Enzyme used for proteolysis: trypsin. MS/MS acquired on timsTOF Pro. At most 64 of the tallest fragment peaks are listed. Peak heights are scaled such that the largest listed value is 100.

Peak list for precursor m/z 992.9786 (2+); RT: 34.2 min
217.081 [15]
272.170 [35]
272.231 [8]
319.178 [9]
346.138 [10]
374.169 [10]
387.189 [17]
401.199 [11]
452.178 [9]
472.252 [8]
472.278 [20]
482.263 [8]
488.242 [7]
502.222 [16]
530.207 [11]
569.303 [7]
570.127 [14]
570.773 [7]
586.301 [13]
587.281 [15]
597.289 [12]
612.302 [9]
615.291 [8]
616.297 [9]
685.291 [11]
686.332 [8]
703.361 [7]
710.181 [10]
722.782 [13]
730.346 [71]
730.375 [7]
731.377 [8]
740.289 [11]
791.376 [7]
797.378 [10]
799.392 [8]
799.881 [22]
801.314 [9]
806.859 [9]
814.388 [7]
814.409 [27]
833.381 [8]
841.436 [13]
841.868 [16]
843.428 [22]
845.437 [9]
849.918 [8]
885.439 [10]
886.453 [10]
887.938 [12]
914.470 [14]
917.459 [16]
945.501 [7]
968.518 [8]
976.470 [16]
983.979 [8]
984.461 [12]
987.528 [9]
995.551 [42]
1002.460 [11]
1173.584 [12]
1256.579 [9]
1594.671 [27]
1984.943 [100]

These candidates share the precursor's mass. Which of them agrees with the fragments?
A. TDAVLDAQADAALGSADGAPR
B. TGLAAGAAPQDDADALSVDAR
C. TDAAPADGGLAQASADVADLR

Answer: A
Matched b and y ion counts: 12 for A, 1 for B and 2 for C.

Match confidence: 99%
Assigned peaks:
mz,ion
272.170,y2
586.301,y6
730.346,y8
843.428,y9
914.470,y10
799.881,y17^2
217.081,b2
387.189,b4
615.291,b6
686.332,b7
814.388,b8
885.439,b9
791.376,y17-NH3^2
482.263,b5-H2O
597.289,b6-H2O
797.378,b8-NH3
983.979,precursor-H2O^2
984.461,precursor-NH3^2
1984.943,precursor